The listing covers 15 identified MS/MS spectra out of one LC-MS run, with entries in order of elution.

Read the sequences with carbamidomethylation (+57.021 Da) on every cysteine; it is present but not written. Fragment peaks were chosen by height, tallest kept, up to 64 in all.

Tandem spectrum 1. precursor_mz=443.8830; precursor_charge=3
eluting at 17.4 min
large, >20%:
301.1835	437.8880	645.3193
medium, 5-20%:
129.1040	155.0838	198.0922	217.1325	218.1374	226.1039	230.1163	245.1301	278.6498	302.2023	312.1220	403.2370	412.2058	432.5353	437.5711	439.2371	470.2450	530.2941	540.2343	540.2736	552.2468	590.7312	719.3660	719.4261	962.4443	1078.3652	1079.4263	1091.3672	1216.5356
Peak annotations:
129.1040  y1-H2O
217.1325  a2
245.1301  b2
301.1835  y3
437.8880  p-H2O(3+)
470.2450  b4
530.2941  y5
645.3193  y6
Assignment: FPPQSQDTQPGK
Confidence in the match: 90%
Matched intensity: 50%

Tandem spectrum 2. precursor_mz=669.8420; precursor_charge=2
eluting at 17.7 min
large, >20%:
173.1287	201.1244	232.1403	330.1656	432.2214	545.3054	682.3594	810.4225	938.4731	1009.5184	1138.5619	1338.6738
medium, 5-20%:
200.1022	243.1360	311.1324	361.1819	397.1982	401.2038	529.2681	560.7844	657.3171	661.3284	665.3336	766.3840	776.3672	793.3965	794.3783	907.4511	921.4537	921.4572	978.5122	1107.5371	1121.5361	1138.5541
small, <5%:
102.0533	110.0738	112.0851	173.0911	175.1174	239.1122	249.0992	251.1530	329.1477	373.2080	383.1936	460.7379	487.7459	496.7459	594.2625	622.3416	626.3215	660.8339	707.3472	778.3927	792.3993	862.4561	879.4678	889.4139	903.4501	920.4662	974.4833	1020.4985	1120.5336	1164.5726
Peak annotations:
110.0738  imm(H)
173.1287  a2
175.1174  y1
200.1022  int(AQ)
201.1244  b2
232.1403  y2
243.1360  int(LE)
311.1324  int(EAQ-H2O)
329.1477  int(EAQ)
330.1656  b3
361.1819  y3
373.2080  a4
383.1936  b4-H2O
397.1982  y7-NH3(2+)
401.2038  b4
432.2214  y4
460.7379  y8-H2O(2+)
496.7459  y9-NH3(2+)
529.2681  b5
545.3054  y5
560.7844  y10-H2O(2+)
626.3215  y11(2+)
657.3171  b6
660.8339  p-H2O(2+)
661.3284  p-NH3(2+)
665.3336  y6-NH3
682.3594  y6
766.3840  a7
776.3672  b7-H2O
792.3993  y7-H2O
793.3965  y7-NH3
794.3783  b7
810.4225  y7
879.4678  a8
907.4511  b8
920.4662  y8-H2O
921.4537  y8-NH3
938.4731  y8
978.5122  b9
1009.5184  y9
1107.5371  b10
1120.5336  y10-H2O
1121.5361  y10-NH3
1138.5619  y10
1164.5726  b11
1338.6738  p
Assignment: SLEAQQHLAEGR
Confidence in the match: 99%
Matched intensity: 91%

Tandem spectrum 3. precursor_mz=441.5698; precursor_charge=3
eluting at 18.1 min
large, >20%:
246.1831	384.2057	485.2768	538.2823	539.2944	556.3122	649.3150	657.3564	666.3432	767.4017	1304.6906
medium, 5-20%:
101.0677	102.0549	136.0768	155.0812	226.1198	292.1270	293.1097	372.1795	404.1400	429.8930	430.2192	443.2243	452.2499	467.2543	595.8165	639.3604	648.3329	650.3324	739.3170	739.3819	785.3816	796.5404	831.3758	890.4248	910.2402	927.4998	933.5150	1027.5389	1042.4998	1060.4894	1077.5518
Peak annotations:
102.0549  imm(E)
136.0768  imm(Y)
226.1198  b2-NH3
246.1831  y2
384.2057  y6(2+)
467.2543  b4-H2O
485.2768  b4
538.2823  y4
539.2944  b5-NH3
556.3122  b5
595.8165  y10-H2O(2+)
639.3604  b6-H2O
648.3329  y5-H2O
649.3150  y5-NH3
657.3564  b6
666.3432  y5
767.4017  y6
933.5150  y8-H2O
1060.4894  b9-NH3
Assignment: NKEIATQYEVK
Confidence in the match: 99%
Matched intensity: 63%

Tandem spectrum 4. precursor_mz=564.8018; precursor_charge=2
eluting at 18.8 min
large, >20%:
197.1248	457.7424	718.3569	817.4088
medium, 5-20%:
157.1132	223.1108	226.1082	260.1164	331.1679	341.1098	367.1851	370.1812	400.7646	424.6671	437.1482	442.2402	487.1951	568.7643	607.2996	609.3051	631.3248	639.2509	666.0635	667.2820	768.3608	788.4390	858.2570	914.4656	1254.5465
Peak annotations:
197.1248  b2-H2O
442.2402  y4-H2O
457.7424  y9(2+)
631.3248  y6
718.3569  y7
817.4088  y8
914.4656  y9
Assignment: LTPVSGNVGER
Confidence in the match: 90%
Matched intensity: 44%

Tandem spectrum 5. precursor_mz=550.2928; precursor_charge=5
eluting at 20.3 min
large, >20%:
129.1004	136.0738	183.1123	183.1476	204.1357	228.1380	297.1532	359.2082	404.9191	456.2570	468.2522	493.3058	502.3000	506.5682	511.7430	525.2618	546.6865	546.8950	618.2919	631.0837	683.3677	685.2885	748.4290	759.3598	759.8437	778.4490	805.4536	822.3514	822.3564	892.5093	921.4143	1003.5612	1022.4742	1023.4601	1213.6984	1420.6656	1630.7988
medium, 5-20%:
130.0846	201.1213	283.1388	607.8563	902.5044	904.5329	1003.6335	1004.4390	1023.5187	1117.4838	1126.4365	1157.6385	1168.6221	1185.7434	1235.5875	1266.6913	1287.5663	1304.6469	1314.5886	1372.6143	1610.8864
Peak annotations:
130.0846  y1-NH3
136.0738  imm(Y)
183.1123  int(VT-H2O)
201.1213  int(VT)
204.1357  y2
228.1380  b2
283.1388  int(PGQ)
506.5682  y14(3+)
511.7430  y9(2+)
525.2618  y5
546.6865  p-H2O(5+)
546.8950  p-NH3(5+)
618.2919  y11(2+)
685.2885  y6
748.4290  b15-NH3(2+)
759.3598  y14(2+)
805.4536  b16-NH3(2+)
822.3564  y7
892.5093  b9
921.4143  y8
1003.5612  b10-NH3
1022.4742  y9
1213.6984  b12-NH3
1235.5875  y11
1420.6656  y13
1630.7988  y15
Assignment: QVVRPGTGPKPLPGQNVTVHCTGYGK
Confidence in the match: 90%
Matched intensity: 58%

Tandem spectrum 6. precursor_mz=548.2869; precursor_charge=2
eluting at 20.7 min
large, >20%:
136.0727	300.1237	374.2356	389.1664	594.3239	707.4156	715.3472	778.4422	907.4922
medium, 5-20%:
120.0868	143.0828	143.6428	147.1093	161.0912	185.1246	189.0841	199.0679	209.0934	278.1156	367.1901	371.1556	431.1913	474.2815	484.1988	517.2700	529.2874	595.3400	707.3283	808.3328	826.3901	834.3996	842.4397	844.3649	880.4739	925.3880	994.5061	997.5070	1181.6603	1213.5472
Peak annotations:
161.0912  a2
189.0841  b2
300.1237  b3-H2O
371.1556  b4-H2O
374.2356  y4
389.1664  b4
594.3239  y6
707.4156  y7
778.4422  y8
907.4922  y9
994.5061  y10
Assignment: TSEAIGYGAVK
Confidence in the match: 99%
Matched intensity: 53%

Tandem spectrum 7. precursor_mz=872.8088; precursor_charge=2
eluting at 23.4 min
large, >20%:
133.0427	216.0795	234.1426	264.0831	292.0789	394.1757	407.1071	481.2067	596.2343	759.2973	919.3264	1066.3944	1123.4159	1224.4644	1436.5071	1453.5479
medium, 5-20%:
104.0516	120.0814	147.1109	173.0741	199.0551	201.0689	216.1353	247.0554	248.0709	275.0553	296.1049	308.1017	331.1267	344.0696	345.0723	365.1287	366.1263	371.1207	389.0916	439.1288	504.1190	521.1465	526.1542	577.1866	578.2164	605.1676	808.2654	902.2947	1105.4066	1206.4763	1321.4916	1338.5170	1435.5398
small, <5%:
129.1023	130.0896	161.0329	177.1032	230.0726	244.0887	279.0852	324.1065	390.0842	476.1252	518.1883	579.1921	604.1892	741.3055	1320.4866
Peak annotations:
104.0516  imm(M)
120.0814  imm(F)
129.1023  y1-H2O
133.0427  a1
147.1109  y1
216.1353  y2-H2O
234.1426  y2
248.0709  int(SC)
264.0831  a2
292.0789  b2
331.1267  int(DNT)
365.1287  int(GFC)
366.1263  int(YDS)
389.0916  b3-H2O
394.1757  y3
407.1071  b3
439.1288  int(CYD)
481.2067  y4
504.1190  b4-NH3
521.1465  b4
578.2164  y5-H2O
596.2343  y5
604.1892  b5-H2O
605.1676  b5-NH3
759.2973  y6
808.2654  b7-H2O
902.2947  y7-NH3
919.3264  y7
1066.3944  y8
1105.4066  y9-H2O
1123.4159  y9
1224.4644  y10
1320.4866  y11-H2O
1321.4916  y11-NH3
1338.5170  y11
1435.5398  y12-H2O
1436.5071  y12-NH3
1453.5479  y12
Assignment: CMDNTGFCYDSCSK
Confidence in the match: 99%
Matched intensity: 74%

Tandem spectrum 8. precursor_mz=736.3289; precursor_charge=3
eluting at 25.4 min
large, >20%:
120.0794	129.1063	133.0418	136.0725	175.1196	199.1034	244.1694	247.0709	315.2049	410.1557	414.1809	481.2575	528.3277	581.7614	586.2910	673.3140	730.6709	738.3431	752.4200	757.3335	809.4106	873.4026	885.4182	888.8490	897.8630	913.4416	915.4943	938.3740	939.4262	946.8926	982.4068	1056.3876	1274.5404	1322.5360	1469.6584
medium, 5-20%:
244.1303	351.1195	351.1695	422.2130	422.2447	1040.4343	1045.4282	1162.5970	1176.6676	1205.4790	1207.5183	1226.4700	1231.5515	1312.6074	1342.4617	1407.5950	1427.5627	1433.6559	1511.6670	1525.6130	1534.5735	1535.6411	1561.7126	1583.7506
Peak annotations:
120.0794  imm(F)
133.0418  imm(C(cam))
244.1694  y2
315.2049  y3
422.2130  int(HNVA)
581.7614  y10(2+)
738.3431  b6
752.4200  y7
873.4026  y14(2+)
885.4182  b7
888.8490  b14-NH3(2+)
938.3740  b15-NH3(2+)
946.8926  b15(2+)
982.4068  b16(2+)
1045.4282  b8
1205.4790  b9
1322.5360  y11
1469.6584  y12
Assignment: KSDMYLFCCSYSHNVAPK
Confidence in the match: 90%
Matched intensity: 46%

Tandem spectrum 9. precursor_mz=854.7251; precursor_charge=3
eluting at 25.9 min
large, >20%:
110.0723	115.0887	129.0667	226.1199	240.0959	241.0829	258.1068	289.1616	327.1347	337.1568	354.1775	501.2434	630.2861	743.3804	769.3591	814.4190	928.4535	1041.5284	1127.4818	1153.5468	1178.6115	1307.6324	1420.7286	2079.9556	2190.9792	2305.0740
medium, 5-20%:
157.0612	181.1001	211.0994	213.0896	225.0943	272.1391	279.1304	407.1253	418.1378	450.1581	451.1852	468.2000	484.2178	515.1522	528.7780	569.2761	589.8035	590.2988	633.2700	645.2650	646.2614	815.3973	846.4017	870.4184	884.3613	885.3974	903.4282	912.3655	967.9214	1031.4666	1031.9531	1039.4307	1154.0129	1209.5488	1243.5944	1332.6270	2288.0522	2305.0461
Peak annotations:
110.0723  imm(H)
213.0896  int(PD)
226.1199  int(QP)
240.0959  b2-H2O
241.0829  b2-NH3
258.1068  b2
272.1391  y2-NH3
289.1616  y2
337.1568  b3-H2O
354.1775  int(QPQ)
418.1378  int(ECQ)
484.2178  y4-NH3
501.2434  y4
589.8035  y10(2+)
630.2861  y5
743.3804  y6
814.4190  y7
846.4017  y14-NH3(2+)
928.4535  y8
967.9214  y16-NH3(2+)
1031.4666  b17(2+)
1031.9531  y17-NH3(2+)
1041.5284  y9
1178.6115  y10
1307.6324  y11
1420.7286  y12
2079.9556  y17
2190.9792  y18-NH3
2288.0522  y19-NH3
2305.0740  y19
Assignment: EQPQQNECQLEHLNALEPDNR
Confidence in the match: 99%
Matched intensity: 68%

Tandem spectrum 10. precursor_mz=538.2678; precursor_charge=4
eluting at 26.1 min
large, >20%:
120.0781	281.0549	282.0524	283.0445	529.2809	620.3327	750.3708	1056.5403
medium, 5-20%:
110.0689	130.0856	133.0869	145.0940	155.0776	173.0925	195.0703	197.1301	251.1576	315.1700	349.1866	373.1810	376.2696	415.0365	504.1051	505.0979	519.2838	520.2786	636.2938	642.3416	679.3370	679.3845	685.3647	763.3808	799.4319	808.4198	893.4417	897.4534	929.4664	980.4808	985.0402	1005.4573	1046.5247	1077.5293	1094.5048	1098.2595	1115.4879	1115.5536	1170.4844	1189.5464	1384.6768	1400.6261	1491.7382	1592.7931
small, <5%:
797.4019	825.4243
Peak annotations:
110.0689  imm(H)
130.0856  y1-NH3
173.0925  b2
315.1700  b4
519.2838  y5
620.3327  y6
636.2938  b13-H2O(2+)
980.4808  y19-H2O(2+)
1400.6261  b14-NH3
1491.7382  y14
1592.7931  y15
Assignment: ATAAGWTAAHYSTQLTVDGTK
Confidence in the match: 90%
Matched intensity: 18%

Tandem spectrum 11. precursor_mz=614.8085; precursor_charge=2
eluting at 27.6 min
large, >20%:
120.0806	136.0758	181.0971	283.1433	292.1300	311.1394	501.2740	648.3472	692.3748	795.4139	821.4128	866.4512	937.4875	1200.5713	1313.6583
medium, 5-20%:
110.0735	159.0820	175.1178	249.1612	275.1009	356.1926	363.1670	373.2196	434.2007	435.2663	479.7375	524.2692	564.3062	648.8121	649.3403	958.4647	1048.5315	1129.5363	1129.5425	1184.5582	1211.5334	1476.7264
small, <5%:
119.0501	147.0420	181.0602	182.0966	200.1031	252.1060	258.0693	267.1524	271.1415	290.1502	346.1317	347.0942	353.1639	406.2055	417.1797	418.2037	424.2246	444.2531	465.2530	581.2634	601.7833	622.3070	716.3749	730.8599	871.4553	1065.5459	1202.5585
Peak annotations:
120.0806  imm(F)
136.0758  imm(Y)
175.1178  y1
200.1031  int(QA)
271.1415  int(QAA)
275.1009  b2-NH3
290.1502  int(AAF)
292.1300  b2
356.1926  y3-NH3
363.1670  b3
373.2196  y3
406.2055  a4
417.1797  b4-NH3
434.2007  b4
444.2531  y4
501.2740  y5
524.2692  y10-H2O(2+)
581.2634  b5
648.3472  y6
795.4139  y7
866.4512  y8
937.4875  y9
1048.5315  y10-NH3
1065.5459  y10
Assignment: YQAAFFGAPTR
Confidence in the match: 99%
Matched intensity: 58%

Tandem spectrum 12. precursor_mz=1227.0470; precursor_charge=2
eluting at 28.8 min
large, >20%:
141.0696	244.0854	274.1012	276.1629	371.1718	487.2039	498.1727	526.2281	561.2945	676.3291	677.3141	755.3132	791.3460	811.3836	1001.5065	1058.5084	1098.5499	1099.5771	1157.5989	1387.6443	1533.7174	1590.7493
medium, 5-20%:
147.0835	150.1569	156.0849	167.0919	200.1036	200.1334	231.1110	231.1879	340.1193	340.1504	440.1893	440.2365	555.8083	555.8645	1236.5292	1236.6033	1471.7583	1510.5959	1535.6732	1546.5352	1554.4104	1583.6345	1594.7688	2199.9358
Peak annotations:
274.1012  b3
276.1629  y2
561.2945  y5
676.3291  y6
791.3460  y7
1001.5065  y9
1058.5084  y10
1157.5989  y11
1533.7174  y14
Assignment: ASDQMTGQTFNDVGPLDDEGVTR
Confidence in the match: 90%
Matched intensity: 39%

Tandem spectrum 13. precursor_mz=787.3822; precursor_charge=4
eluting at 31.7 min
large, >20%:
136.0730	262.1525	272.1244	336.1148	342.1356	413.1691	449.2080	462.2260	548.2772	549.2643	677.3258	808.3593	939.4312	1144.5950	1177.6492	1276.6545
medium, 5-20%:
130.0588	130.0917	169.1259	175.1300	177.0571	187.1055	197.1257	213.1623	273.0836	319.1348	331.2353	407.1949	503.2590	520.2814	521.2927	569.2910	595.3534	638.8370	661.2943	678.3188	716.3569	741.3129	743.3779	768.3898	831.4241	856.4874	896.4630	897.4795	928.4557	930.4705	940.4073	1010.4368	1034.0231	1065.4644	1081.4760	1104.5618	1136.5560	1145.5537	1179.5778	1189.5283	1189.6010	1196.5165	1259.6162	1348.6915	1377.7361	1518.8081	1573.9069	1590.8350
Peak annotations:
136.0730  imm(Y)
262.1525  y2
272.1244  int(GDV)
336.1148  b3
413.1691  int(APED)
462.2260  y4
548.2772  b5
549.2643  y5
569.2910  int(PVSGDL)
677.3258  y6
808.3593  y7
831.4241  b8
1010.4368  y9
1081.4760  y10
1104.5618  b22(2+)
1196.5165  y11
Assignment: YGDVLPVSGDLAQKPIAPEDAAMMQSAESR
Confidence in the match: 90%
Matched intensity: 41%

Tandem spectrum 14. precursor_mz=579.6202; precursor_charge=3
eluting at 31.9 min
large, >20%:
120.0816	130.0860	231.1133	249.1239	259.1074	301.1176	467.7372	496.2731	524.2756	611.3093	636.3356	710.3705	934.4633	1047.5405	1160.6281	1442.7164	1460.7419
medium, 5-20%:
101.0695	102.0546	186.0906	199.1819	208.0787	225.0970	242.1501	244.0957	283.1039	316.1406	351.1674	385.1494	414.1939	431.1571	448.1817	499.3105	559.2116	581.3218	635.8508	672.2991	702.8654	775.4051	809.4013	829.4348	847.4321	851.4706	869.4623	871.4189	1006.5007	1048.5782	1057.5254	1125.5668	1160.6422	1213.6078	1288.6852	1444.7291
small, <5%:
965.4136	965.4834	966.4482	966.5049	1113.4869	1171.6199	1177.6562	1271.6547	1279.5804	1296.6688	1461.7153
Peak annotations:
101.0695  imm(Q)
102.0546  a1
120.0816  imm(F)
130.0860  y1-NH3
225.0970  int(SH)
242.1501  int(QL)
249.1239  a2
259.1074  b2-H2O
431.1571  b4-H2O
448.1817  int(FGDQ)
467.7372  y8(2+)
496.2731  y4
524.2756  y9(2+)
559.2116  b5-H2O
611.3093  y5
635.8508  y11-H2O(2+)
636.3356  y11-NH3(2+)
672.2991  b6-H2O
710.3705  y6
829.4348  y7-H2O
847.4321  y7
934.4633  y8
1047.5405  y9
1160.6281  y10
1271.6547  y11-NH3
1288.6852  y11
1442.7164  y13-H2O
1460.7419  y13
Assignment: EFGDQLISHVDTFTK
Confidence in the match: 99%
Matched intensity: 68%

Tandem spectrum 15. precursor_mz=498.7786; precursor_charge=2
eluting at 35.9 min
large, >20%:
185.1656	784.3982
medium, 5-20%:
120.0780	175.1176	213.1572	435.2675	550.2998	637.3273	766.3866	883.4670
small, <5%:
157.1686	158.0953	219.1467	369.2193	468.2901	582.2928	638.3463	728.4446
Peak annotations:
120.0780  imm(F)
158.0953  y1-NH3
175.1176  y1
185.1656  a2
213.1572  b2
435.2675  y3
550.2998  y4
637.3273  y5
766.3866  y6-H2O
784.3982  y6
883.4670  y7
Assignment: LVFSDFLR
Confidence in the match: 99%
Matched intensity: 93%

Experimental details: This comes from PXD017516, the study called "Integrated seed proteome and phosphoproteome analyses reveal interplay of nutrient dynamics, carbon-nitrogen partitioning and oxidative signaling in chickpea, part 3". This one is from Cicer arietinum. Phenol extraction with methanolic ammonium acetate precipitation, TFE-based in-solution trypsin digestion, TiO2 phosphopeptide enrichment; LC-MS/MS on TripleTOF 6600. The sample: material: seed; extract: TiO2 phosphopeptide enrichment. The protease here was trypsin. Note that the instrument was TripleTOF 6600.